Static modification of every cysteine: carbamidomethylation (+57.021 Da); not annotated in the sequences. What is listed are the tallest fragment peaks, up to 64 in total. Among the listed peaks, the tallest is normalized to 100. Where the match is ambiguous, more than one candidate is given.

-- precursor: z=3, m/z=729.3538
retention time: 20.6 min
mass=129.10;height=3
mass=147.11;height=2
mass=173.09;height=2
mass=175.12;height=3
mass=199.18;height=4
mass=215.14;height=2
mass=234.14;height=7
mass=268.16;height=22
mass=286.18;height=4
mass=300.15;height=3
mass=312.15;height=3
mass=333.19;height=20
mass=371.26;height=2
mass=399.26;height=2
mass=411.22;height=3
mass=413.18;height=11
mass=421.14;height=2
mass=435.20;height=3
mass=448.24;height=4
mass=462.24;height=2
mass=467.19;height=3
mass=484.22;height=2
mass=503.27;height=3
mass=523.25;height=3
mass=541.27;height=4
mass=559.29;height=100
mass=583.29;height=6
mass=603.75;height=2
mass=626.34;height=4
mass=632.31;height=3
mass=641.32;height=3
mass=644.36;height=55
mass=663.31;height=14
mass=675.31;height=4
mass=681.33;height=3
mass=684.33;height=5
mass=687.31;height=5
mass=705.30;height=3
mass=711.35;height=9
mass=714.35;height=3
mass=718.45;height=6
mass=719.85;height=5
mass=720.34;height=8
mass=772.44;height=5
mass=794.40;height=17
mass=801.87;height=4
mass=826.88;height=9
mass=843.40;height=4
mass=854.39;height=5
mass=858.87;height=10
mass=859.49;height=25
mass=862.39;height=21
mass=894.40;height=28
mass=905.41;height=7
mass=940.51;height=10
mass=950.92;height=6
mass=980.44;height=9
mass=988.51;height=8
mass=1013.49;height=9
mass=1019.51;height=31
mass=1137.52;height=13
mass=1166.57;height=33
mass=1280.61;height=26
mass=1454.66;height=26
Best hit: ATLIADM(ox)SSNFCSKPVDVSK
Confidence: near certain, 99%
Chemical formula: C92H152N24O33S2
Calculated mass: 2185.0395 Da
Mass error: +0.0 ppm
Matched intensity: 44%
Bonds covered: 13 of 19
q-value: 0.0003
Protein match: Phosphoserine aminotransferase (PPAR00522_LOCUS22059, A0A7S0VRF6)
Matched peaks: 129.10 = y1-18, 147.11 = y1, 173.09 = b2, 215.14 = internal TL, 234.14 = y2, 268.16 = b3-18, 286.18 = b3, 300.15 = internal IAD, 312.15 = internal PVD, 371.26 = a4, 399.26 = b4, 411.22 = internal PVDV, 421.14 = internal ADM(ox)S, 448.24 = y4, 626.34 = y6-18, 632.31 = y11-17^2, 644.36 = y6, 684.33 = y12^2, 714.35 = b7-18, 826.88 = y15-64^2, 858.87 = y15^2, 859.49 = y8, 894.40 = y16^2, 1019.51 = y9, 1166.57 = y10, 1280.61 = y11

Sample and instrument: Organism: Polytomella sp. SAG 198.80. Recorded for this sample: strain: SAG 198.80; material: cells; medium: HBP medium with butyrate (1 gC/L); time: exponential growth phase. Peptides were produced with trypsin as the protease. MS/MS acquired on Q Exactive HF.